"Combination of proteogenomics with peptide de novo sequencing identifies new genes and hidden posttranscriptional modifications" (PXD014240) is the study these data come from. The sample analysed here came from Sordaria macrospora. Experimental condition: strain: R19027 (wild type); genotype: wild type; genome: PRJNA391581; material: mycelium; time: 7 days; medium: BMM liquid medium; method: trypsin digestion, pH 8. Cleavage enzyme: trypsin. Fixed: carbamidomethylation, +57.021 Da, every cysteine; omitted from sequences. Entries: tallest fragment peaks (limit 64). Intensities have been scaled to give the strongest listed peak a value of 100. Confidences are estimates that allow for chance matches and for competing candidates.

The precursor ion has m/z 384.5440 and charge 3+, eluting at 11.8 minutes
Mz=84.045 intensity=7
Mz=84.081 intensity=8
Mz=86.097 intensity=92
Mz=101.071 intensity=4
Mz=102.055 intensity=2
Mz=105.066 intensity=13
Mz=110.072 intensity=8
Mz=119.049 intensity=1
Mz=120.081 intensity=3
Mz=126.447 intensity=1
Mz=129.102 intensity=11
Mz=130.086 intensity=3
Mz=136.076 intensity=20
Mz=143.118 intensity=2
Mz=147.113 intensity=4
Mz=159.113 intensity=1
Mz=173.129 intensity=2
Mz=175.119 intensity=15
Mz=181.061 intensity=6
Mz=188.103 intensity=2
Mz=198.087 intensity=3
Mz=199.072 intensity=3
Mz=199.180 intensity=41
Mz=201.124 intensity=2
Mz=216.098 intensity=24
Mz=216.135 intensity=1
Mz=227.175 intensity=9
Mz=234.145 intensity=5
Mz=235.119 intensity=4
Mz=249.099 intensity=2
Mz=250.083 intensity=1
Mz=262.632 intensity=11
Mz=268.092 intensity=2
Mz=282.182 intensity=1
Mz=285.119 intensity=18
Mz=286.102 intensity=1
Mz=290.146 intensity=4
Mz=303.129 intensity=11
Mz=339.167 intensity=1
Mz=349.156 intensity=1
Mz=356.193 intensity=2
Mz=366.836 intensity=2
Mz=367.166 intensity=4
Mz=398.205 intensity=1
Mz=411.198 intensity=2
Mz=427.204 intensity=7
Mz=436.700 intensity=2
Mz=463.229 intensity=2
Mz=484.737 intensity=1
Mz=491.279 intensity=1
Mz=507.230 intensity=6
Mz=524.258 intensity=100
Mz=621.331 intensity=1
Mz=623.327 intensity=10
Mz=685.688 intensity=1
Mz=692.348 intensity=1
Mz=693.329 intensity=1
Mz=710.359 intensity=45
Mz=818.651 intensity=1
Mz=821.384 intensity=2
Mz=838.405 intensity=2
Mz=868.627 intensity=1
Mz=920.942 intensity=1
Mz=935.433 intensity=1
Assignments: 175.119 = y1 +R | 290.146 = y2 +D | 427.204 = y3 +H | 524.258 = y4 +P | 262.632 = y4++ | 623.327 = y5 +V | 710.359 = y6 +S | 463.229 = y8++ +SQ | 227.175 = b2 +LL | 507.230 = y4-NH3 | 692.348 = y6-H2O | 693.329 = y6-NH3 | 821.384 = y7-NH3 | 411.198 = y7-NH3++ | 199.180 = a2 | 173.129 = int LS-CO | 188.103 = int SQ-CO | 198.087 = int SQ-H2O | 201.124 = int LS | 216.098 = int SQ | 235.119 = int PH | 285.119 = int SQS-H2O | 303.129 = int SQS | 84.045 = imm. Q-NH3 | 86.097 = imm. L/I | 101.071 = imm. Q | 110.072 = imm. H
Suggested sequence: LLSQSVPHDR, very high
Modifications: none | Mass error: +0.6 ppm | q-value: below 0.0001